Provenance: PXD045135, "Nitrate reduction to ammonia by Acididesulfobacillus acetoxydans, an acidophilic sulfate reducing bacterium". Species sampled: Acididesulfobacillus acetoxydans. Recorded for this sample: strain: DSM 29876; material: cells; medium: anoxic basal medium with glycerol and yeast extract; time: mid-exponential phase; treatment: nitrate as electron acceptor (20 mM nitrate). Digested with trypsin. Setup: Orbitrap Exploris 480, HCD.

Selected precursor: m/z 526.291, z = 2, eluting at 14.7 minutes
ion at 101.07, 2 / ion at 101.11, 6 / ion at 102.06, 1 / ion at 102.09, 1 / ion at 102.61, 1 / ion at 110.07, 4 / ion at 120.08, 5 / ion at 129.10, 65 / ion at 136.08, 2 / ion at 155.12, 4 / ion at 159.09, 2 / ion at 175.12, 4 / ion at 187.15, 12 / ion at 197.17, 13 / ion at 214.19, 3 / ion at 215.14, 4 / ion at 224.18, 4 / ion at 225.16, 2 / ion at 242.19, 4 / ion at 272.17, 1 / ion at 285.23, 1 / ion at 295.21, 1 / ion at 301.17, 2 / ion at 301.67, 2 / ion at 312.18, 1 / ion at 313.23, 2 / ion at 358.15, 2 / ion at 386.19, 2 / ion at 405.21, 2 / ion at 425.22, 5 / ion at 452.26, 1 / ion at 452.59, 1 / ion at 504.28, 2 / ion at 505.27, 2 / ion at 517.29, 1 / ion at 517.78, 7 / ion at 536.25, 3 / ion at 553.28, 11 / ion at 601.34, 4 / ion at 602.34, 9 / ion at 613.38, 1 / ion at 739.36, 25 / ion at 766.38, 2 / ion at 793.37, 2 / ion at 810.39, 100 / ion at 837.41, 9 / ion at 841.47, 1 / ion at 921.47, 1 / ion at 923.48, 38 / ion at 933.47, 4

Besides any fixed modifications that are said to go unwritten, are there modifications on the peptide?
Negative.

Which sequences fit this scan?
1. KIAWQYSR (near certain)

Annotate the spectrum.
175.12,y1+ +R
425.22,y3+ +YS
553.28,y4+ +Q
739.36,y5+ +W
810.39,y6+ +A
923.48,y7+ +I
242.19,b2+ +KI
313.23,b3+ +A
536.25,y4-NH3+
224.18,b2-H2O+
225.16,b2-NH3+
295.21,b3-H2O+
101.11,a1+
214.19,a2+
285.23,a3+
517.29,parent-H2O++
517.78,parent-NH3++
386.19,AWQ internal
101.07,immonium Q
136.08,immonium Y
159.09,immonium W

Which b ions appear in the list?
b2 and b3.

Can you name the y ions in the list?
y1, y3, y4, y5, y6 and y7.